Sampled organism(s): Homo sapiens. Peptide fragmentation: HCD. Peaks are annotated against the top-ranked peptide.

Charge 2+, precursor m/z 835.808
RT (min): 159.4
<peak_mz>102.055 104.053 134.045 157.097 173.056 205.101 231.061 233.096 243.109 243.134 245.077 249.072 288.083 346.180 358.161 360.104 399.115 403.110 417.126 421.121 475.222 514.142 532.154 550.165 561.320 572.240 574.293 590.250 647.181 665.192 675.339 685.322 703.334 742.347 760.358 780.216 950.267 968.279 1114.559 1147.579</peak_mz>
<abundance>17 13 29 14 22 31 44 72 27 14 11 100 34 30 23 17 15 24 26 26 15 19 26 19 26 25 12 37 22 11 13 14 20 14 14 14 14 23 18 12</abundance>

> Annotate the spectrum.
y(1)+ +D	134.05
y(2)+ +D	249.07
y(4)+ +GD	421.12
y(5)+ +E	550.17
y(6)+ +D	665.19
y(7)+ +D	780.22
y(9)+ +GM	968.28
b(2)+ +TM	233.10
b(3)+ +L	346.18
b(4)+ +E	475.22
b(5)+ +D	590.25
b(6)+ +L	703.33
b(7)+ +G	760.36
y(2)-H2O+	231.06
y(4)-H2O+	403.11
y(5)-H2O+	532.15
y(6)-H2O+	647.18
y(9)-H2O+	950.27
b(5)-H2O+	572.24
b(6)-H2O+	685.32
b(7)-H2O+	742.35
a(2)+	205.10
a(6)+	675.34
int. GD	173.06
int. LE	243.13
int. ED	245.08
int. GDD	288.08
int. LED	358.16
int. DDE	360.10
int. DDEG	417.13
immonium E	102.06
immonium M	104.05

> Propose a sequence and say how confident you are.
TMLEDLGMDDEGDDD
Chance of being right: 0.99